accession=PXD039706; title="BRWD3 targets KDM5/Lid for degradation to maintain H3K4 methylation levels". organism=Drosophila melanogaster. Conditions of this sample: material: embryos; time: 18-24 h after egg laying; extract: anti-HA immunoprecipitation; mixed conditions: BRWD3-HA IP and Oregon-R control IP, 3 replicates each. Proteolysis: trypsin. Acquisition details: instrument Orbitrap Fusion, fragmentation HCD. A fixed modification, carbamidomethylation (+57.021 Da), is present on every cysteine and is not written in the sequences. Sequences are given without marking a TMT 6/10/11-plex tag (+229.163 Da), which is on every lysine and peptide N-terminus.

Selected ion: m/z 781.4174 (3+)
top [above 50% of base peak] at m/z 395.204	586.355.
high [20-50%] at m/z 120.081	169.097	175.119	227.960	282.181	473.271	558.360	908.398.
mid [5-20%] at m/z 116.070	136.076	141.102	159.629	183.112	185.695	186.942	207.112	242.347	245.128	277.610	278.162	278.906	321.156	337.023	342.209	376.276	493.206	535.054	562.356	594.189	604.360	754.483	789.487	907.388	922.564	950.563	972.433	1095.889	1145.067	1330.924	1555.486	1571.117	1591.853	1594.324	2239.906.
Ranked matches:
  WGIPVPALSTALSFYDGYR (0.90)
PTMs: only the fixed ones
Monoisotopic mass: 2341.2310 Da
Error: -0.3 ppm
Bonds covered: 6 of 18
Protein match: 6-phosphogluconate dehydrogenase, decarboxylating (Pgd, P41572)
Neutral mass: 2341.230 Da
Order taken from the database: W1-G2, P4-A7, L8-L12, S13-D16, G17-Y18
Peak assignments: 120.081 = imm F | 136.076 = imm Y | 141.102 = PA-CO internal | 169.097 = PA internal | 175.119 = y_1 | 282.181 = PAL internal | 321.156 = y_2-NH3 | 395.204 = y_3 | 473.271 = b_2 | 493.206 = y_4-NH3 | 558.360 = a_3 | 586.355 = b_3 | 907.388 = y_7 | 950.563 = b_7